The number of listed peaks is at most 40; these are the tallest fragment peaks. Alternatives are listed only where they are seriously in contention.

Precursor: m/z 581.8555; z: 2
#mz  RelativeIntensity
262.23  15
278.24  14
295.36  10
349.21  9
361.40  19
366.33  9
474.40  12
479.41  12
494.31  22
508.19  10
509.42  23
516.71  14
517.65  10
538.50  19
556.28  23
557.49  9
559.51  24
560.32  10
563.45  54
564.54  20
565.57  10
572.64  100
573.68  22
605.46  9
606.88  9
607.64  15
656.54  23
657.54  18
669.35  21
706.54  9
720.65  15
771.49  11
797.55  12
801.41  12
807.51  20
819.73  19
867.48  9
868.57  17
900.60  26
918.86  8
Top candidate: MLVVLLQANR[Label:13C(6)] (almost certain)
Elemental formula: C45[13C]6H93N15O13S | Precursor error: -3.0 ppm | Matched intensity: 38% | Protein: Annexin A5 (Anxa5, P48036) | Location: 150-159 | Neutral mass: 1161.696 Da
What each peak is: 278.24 = y(2)-NH3 | 295.36 = y(2) | 349.21 = y(3)-NH3 | 366.33 = y(3) | 494.31 = y(4) | 556.28 = b(5) | 572.64 = prec-H2O++ | 669.35 = b(6) | 720.65 = y(6) | 797.55 = b(7) | 819.73 = y(7) | 868.57 = b(8)

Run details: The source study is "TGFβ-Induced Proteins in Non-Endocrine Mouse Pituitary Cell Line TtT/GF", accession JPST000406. Species of origin: Mus musculus. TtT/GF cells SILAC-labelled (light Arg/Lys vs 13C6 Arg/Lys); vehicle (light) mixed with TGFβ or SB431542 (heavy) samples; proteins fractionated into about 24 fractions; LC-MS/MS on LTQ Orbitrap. The peptides result from digestion with trypsin. Source instrument: LTQ Orbitrap. MS2 resolution: low (0.5 m/z tolerance).